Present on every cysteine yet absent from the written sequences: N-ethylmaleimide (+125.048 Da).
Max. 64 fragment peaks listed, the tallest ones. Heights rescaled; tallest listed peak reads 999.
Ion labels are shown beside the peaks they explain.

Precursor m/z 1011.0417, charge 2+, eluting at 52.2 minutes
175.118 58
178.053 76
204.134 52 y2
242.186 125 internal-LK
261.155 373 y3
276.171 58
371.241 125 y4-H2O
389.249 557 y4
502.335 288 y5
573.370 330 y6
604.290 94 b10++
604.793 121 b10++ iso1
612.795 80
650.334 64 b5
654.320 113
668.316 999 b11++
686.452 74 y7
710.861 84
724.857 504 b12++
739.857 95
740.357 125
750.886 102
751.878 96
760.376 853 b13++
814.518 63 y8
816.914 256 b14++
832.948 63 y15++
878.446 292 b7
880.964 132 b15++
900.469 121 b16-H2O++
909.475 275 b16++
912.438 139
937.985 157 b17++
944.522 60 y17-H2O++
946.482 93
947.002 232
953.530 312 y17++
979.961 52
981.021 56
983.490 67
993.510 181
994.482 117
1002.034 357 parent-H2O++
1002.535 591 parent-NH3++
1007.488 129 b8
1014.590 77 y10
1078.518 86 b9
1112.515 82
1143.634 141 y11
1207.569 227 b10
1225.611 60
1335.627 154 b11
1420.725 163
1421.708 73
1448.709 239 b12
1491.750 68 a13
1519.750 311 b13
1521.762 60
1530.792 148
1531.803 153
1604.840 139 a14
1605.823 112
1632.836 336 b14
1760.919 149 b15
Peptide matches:
#1 DLQHRLDEAEQLALKGGK	0.50
#2 DLQHRLDEAEQIALKGGK	0.50
Neutral mass: 2020.069 Da

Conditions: Sample source (organism): Rattus norvegicus. Study of how hyperglycemia affects heart sensitivity to ischemia-reperfusion. Isolated rat hearts were perfused ex vivo with normoglycemic or hyperglycemic Krebs-Henseleit buffer and submitted to ischemia-reperfusion, and cardiac mitochondria were analysed by label-free shotgun proteomics. Sample details: material: cardiac mitochondria; treatment: ex vivo ischemia-reperfusion; medium: hyperglycemic Krebs-Henseleit buffer. The protease used was trypsin. Instrument used: Q Exactive HF.